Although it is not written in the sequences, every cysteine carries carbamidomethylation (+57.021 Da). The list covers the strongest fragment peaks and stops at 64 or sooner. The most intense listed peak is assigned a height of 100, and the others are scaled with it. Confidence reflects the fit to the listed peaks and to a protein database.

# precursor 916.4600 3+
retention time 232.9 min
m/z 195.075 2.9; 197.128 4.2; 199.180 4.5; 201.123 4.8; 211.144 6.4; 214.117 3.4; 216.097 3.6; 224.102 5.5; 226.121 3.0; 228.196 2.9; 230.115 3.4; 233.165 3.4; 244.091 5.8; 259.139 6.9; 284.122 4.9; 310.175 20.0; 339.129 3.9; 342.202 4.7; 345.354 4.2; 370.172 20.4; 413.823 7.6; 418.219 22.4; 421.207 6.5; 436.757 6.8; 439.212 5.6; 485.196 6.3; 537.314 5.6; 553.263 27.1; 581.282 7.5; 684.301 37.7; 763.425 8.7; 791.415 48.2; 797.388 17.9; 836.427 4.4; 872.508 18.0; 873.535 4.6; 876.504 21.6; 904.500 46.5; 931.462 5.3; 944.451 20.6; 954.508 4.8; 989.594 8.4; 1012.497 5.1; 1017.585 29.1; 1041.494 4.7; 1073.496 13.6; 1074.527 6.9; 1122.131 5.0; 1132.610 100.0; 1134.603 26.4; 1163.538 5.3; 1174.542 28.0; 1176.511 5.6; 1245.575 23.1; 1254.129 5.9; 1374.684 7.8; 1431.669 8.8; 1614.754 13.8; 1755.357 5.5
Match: FNRYPLIIDPSGQATEFIMNEYK isolated at M+1
Confidence in the match: high
Mods: none | Formula: C126H188N30O37S | Monoisotopic mass: 2745.3472 Da | Explained intensity: 73% | Bond coverage: 15 of 22 | Protein match: Cytoplasmic dynein 1 heavy chain 1 (DYNC1H1, Q14204) | Protein positions: 3583-3605 | Observed mass: 2746.358 Da (M+1 peak)
Fragment matches:
211.14	internal PL
216.10	internal NE-CO
244.09	internal NE
310.18	y2
342.20	internal IID
370.17	internal PSGQ
418.22	b3
421.21	y3-H2O
439.21	y3
553.26	y4
581.28	b4
684.30	y5
763.43	a6
791.42	b6
797.39	y6
876.50	a7
904.50	b7
944.45	y7
989.59	a8
1017.59	b8
1073.50	y8
1074.53	y19-H2O++
1132.61	b9
1174.54	y9
1245.58	y10
1614.75	y14

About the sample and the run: Organism of origin: Homo sapiens. Sample conditions: material: eutopic endometrial stromal cells; method: SILAC spike-in standard, Q Exactive LC-MS/MS. Peptides were produced with trypsin as the protease. Dissociation method: HCD.